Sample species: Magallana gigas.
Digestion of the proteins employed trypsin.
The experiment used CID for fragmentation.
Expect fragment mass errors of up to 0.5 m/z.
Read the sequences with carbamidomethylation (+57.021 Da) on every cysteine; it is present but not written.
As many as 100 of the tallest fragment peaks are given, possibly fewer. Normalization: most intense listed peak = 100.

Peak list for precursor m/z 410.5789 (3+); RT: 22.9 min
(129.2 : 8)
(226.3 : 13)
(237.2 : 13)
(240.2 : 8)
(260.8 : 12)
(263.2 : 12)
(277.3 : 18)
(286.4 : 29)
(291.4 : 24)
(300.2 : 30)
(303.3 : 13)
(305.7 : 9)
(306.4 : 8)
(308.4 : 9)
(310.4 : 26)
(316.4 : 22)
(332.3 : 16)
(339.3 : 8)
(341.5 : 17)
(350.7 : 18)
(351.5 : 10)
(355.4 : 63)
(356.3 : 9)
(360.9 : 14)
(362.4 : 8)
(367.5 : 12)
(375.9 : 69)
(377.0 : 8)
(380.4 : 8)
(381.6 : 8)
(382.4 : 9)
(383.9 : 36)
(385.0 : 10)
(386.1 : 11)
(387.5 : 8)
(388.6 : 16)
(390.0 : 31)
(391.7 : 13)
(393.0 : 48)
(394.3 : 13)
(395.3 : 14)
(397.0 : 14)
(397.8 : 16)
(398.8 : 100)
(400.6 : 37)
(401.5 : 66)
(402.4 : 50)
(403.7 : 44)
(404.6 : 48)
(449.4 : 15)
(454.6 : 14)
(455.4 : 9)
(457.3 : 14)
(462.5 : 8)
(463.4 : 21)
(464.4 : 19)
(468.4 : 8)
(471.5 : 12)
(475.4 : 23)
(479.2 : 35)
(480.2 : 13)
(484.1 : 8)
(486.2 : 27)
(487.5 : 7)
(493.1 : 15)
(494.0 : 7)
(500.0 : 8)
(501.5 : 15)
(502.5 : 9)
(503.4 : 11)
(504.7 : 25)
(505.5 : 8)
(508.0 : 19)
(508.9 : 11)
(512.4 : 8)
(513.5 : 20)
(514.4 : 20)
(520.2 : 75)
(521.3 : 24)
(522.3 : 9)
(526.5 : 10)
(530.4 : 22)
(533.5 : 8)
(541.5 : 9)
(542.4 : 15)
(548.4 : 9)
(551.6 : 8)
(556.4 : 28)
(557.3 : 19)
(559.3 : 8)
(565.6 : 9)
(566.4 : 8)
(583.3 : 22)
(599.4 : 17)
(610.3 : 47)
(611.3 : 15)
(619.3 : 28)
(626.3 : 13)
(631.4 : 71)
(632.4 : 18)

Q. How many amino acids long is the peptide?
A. It contains 11 residues.

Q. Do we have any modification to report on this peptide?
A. None.

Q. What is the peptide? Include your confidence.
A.
- KQQTITQVVGK	secure, 99%

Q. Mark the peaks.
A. 631.4 y6, 404.6 precursor-H2O 3+, 486.2 b4, 316.4 y6 2+, 530.4 y5, 632.4 y6 M+1, 599.4 b5, 303.3 y3, 240.2 b2-NH3, 551.6 y10 2+, 487.5 y9 2+